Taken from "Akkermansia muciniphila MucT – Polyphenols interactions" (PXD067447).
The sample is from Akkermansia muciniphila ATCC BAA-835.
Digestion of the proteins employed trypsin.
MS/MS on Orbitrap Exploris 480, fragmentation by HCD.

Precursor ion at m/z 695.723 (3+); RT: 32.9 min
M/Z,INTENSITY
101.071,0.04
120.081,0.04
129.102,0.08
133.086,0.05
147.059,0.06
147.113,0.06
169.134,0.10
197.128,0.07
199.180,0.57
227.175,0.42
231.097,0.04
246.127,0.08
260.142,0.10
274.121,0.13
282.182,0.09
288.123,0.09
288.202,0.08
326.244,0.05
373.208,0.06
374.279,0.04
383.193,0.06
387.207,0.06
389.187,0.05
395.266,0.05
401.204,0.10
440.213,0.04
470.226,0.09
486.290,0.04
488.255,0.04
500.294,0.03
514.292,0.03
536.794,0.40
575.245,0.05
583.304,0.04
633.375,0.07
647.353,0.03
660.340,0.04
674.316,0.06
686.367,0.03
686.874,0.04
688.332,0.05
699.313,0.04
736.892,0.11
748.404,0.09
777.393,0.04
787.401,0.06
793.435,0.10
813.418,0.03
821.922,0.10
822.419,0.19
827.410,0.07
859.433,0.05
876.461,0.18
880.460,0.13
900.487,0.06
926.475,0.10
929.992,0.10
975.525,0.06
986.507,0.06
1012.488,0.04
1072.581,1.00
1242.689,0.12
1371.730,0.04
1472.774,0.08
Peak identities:
147.11,y1
374.28,y3
633.38,y5
748.40,y6
876.46,y7
975.53,y8
1072.58,y9
536.79,y9(2+)
1242.69,y11
1371.73,y12
686.37,y12(2+)
1472.77,y13
736.89,y13(2+)
793.44,y14(2+)
880.46,y15(2+)
929.99,y16(2+)
227.18,b2
326.24,b3
500.29,b4
900.49,b8
129.10,y1-H2O
859.43,y7-NH3
199.18,a2
169.13,int(PV-CO)
197.13,int(PV)
231.10,int(TE)
246.13,int(VC[+71.0371]-CO)
274.12,int(VC[+71.0371])
387.21,int(IVC[+71.0371])
389.19,int(C[+71.0371]IT)
401.20,int(ITEG)
440.21,int(PVQD)
488.26,int(VC[+71.0371]IT)
699.31,int(PVQDMQ)
101.07,immonium Q
686.87,y12(2+)+i
Leading candidate: LIVC[+71.0371]ITEGIPVQDMQKVK
Confidence in the match: 90%
PTMs: propionamide on C4 | Calculated monoisotopic mass: 2084.1374 Da | Matched intensity: 72% | Bonds covered: 14 of 17 | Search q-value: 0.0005 | From protein: Succinate--CoA ligase [ADP-forming] subunit alpha (sucD, B2UMH4) | Order not shown by the fragments: M14-Q15, K16-V17